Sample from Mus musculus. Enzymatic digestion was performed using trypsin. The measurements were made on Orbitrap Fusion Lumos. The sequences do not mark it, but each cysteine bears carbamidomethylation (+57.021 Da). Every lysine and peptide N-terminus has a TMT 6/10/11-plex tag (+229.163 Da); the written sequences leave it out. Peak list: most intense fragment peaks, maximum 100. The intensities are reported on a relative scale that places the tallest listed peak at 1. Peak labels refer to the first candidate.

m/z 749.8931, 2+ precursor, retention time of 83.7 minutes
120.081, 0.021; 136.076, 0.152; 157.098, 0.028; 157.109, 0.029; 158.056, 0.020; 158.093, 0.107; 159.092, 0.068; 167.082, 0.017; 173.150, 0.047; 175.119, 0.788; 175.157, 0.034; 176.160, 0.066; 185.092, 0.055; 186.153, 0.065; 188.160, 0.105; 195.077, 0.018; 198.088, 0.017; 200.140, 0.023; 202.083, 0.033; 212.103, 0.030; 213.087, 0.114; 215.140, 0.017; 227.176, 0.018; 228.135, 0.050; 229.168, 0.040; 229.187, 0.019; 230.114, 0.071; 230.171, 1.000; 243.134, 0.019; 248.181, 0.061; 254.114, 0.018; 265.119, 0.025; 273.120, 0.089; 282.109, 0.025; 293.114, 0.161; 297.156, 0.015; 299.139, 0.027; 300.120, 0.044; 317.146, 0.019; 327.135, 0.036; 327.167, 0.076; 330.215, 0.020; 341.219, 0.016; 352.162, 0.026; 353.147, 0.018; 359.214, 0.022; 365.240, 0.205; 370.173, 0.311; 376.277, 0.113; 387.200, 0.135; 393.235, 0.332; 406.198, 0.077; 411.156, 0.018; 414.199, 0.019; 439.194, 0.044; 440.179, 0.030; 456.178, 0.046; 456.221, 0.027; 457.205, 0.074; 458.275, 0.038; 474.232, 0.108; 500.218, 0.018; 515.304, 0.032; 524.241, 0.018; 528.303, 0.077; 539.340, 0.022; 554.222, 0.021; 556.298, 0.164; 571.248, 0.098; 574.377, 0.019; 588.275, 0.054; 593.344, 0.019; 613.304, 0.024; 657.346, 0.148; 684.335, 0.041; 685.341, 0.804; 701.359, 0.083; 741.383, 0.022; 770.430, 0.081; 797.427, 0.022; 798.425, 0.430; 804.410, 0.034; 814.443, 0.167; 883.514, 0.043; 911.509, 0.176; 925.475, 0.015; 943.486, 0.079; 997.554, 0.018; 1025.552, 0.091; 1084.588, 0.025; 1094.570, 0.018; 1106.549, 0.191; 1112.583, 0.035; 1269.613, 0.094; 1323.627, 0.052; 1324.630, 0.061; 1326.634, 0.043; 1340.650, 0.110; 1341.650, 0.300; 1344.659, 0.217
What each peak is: 175.119: y1 | 387.200: y3 | 474.232: y4 | 588.275: y5 | 701.359: y6 | 814.443: y7 | 943.486: y8 | 1106.549: y9 | 393.235: b1 | 556.298: b2 | 685.341: b3 | 798.425: b4 | 911.509: b5 | 1025.552: b6 | 1112.583: b7 | 157.109: y1-H2O | 158.093: y1-NH3 | 273.120: y2-NH3 | 370.173: y3-NH3 | 456.221: y4-H2O | 457.205: y4-NH3 | 571.248: y5-NH3 | 684.335: y6-NH3 | 925.475: y8-H2O | 1094.570: b7-H2O | 365.240: a1 | 528.303: a2 | 657.346: a3 | 770.430: a4 | 883.514: a5 | 997.554: a6 | 1084.588: a7 | 741.383: precursor-NH3^2+ | 157.098: internal-SP-CO | 167.082: internal-SP-H2O | 185.092: internal-SP | 200.140: internal-LN-CO | 202.083: internal-NS | 213.087: internal-PD | 215.140: internal-EI-CO | 227.176: internal-IL | 228.135: internal-LN | 243.134: internal-EI | 265.119: internal-YE-CO | 282.109: internal-SPD-H2O | 293.114: internal-YE | 300.120: internal-SPD | 341.219: internal-ILN | 406.198: internal-YEI | 136.076: imm Y | 230.171: whole tag
Ranking:
1. YYEILNSPDR, probability 99%
Calculated monoisotopic mass: 1497.7666 Da; Explained intensity: 75%; Backbone bonds with an ion: 8 of 9; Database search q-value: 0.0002; Source protein: 14-3-3 protein epsilon (Ywhae, P62259); Protein's organism: Mus musculus; Measured neutral mass: 1497.772 Da; Termini: one end was not made by the enzyme; Order taken from the database: P8-D9